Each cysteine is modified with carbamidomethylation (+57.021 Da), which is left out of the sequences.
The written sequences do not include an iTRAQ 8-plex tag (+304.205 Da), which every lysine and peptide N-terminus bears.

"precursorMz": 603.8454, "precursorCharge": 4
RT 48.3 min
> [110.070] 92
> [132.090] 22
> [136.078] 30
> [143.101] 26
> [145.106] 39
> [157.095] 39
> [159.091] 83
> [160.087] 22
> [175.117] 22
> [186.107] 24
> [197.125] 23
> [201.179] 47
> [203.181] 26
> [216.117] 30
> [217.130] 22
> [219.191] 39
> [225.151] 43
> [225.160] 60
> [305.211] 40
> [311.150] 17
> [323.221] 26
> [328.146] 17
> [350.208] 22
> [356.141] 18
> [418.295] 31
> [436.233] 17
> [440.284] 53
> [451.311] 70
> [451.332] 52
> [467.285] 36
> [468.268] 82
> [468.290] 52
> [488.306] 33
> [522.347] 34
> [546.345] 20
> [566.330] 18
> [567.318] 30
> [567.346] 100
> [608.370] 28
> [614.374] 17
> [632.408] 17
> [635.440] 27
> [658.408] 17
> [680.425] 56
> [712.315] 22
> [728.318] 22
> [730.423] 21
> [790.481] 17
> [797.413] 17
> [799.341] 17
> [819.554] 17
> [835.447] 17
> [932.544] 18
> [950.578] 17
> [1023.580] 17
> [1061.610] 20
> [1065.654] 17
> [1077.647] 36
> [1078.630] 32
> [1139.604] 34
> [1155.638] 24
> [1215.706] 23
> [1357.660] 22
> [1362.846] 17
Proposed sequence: YVIWSADMSHVALLAK, probability 0.99
Elemental formula: C98[13C]14H178N26[15N]2O28S
Calculated mass: 2411.3496 Da
Share of listed intensity explained: 38%
Bonds covered: 10 of 15
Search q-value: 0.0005
Species: Felis catus
Order not fixed by the main ion series: W4-S5, A6-D7, M8-S9, H10-V11, A12-L13
Peak assignments:
- 110.070: imm. H
- 136.078: imm. Y
- 159.091: imm. W
- 305.211: intact tag
- 440.284: a1
- 451.311: y1
- 468.268: b1
- 522.347: y2
- 567.346: b2
- 635.440: y3
- 680.425: b3
- 730.423: y11²⁺
- 797.413: b11²⁺
- 819.554: y5
- 1139.604: b7
- 1357.660: b9

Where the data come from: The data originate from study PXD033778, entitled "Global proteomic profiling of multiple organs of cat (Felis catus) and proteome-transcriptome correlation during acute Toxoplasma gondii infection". Organism of origin: Felis catus. Sample details: time: 7 days post-infection. The sample was digested using trypsin. Spectra from TripleTOF 5600.